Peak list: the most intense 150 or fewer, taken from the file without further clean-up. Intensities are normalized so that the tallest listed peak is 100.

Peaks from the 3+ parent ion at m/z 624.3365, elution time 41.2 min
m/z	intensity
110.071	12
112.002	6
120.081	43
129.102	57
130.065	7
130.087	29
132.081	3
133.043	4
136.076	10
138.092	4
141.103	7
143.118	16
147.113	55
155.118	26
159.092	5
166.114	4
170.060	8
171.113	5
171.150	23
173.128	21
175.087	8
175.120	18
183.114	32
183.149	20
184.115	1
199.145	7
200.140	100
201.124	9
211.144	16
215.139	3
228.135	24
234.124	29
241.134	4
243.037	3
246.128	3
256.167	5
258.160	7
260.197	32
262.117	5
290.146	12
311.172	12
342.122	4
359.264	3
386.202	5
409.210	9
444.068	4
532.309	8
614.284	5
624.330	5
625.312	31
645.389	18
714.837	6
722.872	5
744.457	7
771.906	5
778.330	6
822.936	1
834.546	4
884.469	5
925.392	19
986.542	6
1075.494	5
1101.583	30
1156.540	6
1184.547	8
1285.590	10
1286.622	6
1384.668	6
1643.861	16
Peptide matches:
  NLTVNIDARPSSDEVLK (0.90)
Modified residues: none | Chemical formula: C79H135N23O29 | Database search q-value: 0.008 | Protein: Adenylate kinase (adk, S6A923) | Location: 185-201 | Residues the ladder does not order: N1-L2, V4-D7, A8-E14
Fragment ions: 129.102 -> y(1)-H2O, 130.087 -> y(1)-NH3, 147.113 -> y(1), 200.140 -> a(2), 228.135 -> b(2), 260.197 -> y(2), 311.172 -> b(3)-H2O, 359.264 -> y(3), 624.330 -> precursor^3, 771.906 -> y(14)^2, 1101.583 -> y(10), 1643.861 -> y(15)

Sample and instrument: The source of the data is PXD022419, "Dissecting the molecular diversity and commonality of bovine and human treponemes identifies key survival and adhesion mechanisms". Proteolysis: trypsin. Analysis was carried out on Q Exactive.